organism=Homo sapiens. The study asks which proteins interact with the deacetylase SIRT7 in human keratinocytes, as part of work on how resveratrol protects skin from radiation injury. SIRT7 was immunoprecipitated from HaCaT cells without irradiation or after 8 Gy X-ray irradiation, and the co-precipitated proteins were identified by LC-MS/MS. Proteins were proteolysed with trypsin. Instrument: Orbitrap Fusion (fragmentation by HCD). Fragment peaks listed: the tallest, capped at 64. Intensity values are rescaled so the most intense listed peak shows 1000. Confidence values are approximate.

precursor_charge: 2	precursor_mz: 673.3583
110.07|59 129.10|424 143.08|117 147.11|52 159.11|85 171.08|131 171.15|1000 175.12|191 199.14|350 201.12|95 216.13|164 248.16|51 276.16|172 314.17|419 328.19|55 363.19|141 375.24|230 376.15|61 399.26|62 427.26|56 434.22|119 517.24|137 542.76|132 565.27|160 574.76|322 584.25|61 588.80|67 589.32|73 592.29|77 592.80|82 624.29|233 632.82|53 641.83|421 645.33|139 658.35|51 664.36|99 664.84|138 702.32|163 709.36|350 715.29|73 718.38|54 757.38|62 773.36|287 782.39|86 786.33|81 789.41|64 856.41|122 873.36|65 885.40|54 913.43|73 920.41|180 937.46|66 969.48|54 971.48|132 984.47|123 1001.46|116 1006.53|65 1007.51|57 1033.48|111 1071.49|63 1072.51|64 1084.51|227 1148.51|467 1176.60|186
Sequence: SVRDVAEVDTVR
Chance of being right: 0.90
Calculated monoisotopic mass: 1344.6997 Da
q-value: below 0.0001
What each peak is: a2 = 159.11, y1 = 175.12, y3 = 375.24, y5 = 589.32, precursor-H2O(2+) = 664.36, precursor-NH3(2+) = 664.84, y6 = 718.38, b7 = 757.38, y7 = 789.41, b9 = 971.48, b10 = 1072.51
Probably mixed in: VVDLM(ox)AHMASKE, 2+, precursor 673.83. Ions: b2 = 199.14, y2 = 276.16, b3 = 314.17, y3 = 363.19, b4 = 427.26, y4 = 434.22, y5 = 565.27, y6 = 702.32, y7 = 773.36, b7 = 782.39, b8 = 913.43, b9 = 984.47, y9 = 1033.48, b10 = 1071.49, y10 = 1148.51